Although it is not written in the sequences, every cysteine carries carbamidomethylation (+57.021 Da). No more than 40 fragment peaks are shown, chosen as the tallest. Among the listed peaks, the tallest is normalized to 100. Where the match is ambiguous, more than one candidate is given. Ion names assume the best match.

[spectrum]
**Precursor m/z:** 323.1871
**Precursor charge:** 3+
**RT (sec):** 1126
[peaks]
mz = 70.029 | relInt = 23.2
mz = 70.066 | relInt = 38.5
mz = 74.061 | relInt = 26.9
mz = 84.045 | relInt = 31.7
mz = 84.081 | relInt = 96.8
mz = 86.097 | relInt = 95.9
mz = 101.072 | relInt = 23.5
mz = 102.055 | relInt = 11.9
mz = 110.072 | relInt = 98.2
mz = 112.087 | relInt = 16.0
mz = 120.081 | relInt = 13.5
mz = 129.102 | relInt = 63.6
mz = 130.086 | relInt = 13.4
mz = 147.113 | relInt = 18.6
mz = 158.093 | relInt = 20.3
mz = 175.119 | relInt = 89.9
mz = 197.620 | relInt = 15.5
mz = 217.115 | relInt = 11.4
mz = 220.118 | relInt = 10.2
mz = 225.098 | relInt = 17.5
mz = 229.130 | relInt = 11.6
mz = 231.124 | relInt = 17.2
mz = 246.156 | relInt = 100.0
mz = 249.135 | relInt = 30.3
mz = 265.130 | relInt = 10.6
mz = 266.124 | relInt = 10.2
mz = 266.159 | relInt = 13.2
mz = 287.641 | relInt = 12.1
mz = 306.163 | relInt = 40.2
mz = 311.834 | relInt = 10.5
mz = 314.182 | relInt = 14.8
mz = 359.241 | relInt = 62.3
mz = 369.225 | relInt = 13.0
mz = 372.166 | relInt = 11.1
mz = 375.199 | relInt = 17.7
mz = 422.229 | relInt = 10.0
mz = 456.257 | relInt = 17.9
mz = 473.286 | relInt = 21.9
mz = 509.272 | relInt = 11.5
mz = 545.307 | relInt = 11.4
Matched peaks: 74.061 [T immonium], 84.045 [Q-NH3 immonium], 84.081 [K-NH3 immonium], 86.097 [L/I immonium], 101.072 [Q immonium], 110.072 [H immonium], 112.087 [R-NH3 immonium], 158.093 [y1-NH3], 175.119 [y1], 229.130 [y2-NH3], 246.156 [y2], 249.135 [b2-NH3], 266.124 [internal HQ], 266.159 [b2], 359.241 [y3], 456.257 [y4-NH3], 473.286 [y4]
Proposed peptide: KHQTNLAR (0.99)
Mass error: +3.7 ppm
Intensity explained: 65%
Bonds covered: 5 of 7
Source protein: Splicing factor 3A subunit 2 (SF3A2, Q15428)
Protein positions: 77-84
Neutral mass: 966.539 Da

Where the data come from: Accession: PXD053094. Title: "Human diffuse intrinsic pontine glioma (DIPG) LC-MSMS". Derived from Homo sapiens. Recorded for this sample: material: anti-Flag immunoprecipitate from whole-cell lysate; extract: Flag affinity pull-down, SDS-PAGE gel bands. The protease used was trypsin. Data were collected with HCD fragmentation on Q Exactive HF.